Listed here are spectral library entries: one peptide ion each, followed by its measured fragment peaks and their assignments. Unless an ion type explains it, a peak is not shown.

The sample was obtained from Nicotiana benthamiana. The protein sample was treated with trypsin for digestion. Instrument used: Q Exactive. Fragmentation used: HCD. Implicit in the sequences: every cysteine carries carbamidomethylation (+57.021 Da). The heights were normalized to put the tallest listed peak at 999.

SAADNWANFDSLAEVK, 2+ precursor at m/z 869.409
[159.0756,333] "b2"
[159.0910,266] "immonium W"
[186.0872,58] "int. AN"
[187.0706,76] "int. AD"
[201.1222,93] "int. SL"
[212.1038,65] "b3-H2O"
[229.1170,62] "int. EV"
[230.1124,166] "b3"
[246.1795,166] "y2"
[327.1315,73] "b4-H2O"
[345.1397,64] "b4"
[357.2126,85] "y3-H2O"
[375.2233,146] "y3"
[441.1732,82] "b5-H2O"
[442.1543,171] "b5-NH3"
[446.2602,186] "y4"
[628.2380,190] "b6-NH3"
[645.2636,83] "b6"
[646.3776,191] "y6"
[761.4016,244] "y7"
[908.4722,219] "y8"
[1022.5125,617] "y9"
[1076.5319,81] "y10-NH3"
[1093.5507,999] "y10"
[1279.6285,245] "y11"
[1393.6689,141] "y12"
[1508.7004,99] "y13"
Confidence: 0.99

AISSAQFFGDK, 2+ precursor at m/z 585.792
[157.1336,999] "a2"
[185.1286,262] "b2"
[201.1242,74] "int. IS"
[466.2307,215] "y4"
[550.2772,124] "y10^2"
[613.2979,191] "y5"
[724.3301,109] "y6-NH3"
[741.3591,103] "y6"
[812.3938,219] "y7"
[899.4352,184] "y8"
[986.4559,989] "y9"
Confidence: 0.99

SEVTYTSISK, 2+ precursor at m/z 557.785
[173.1281,83] "int. VT-CO"
[189.0867,688] "a2"
[201.1235,155] "int. VT"
[216.1334,40] "y2-H2O"
[217.0815,999] "b2"
[234.1438,157] "y2"
[237.1232,39] "int. TY-CO"
[265.1168,57] "int. TY"
[316.1524,84] "b3"
[347.2278,61] "y3"
[399.1869,32] "b4-H2O"
[434.2603,113] "y4"
[535.3105,230] "y5"
[698.3704,400] "y6"
[781.4086,53] "y7-H2O"
[799.4184,825] "y7"
[880.4725,53] "y8-H2O"
[898.4863,593] "y8"
Confidence: 0.99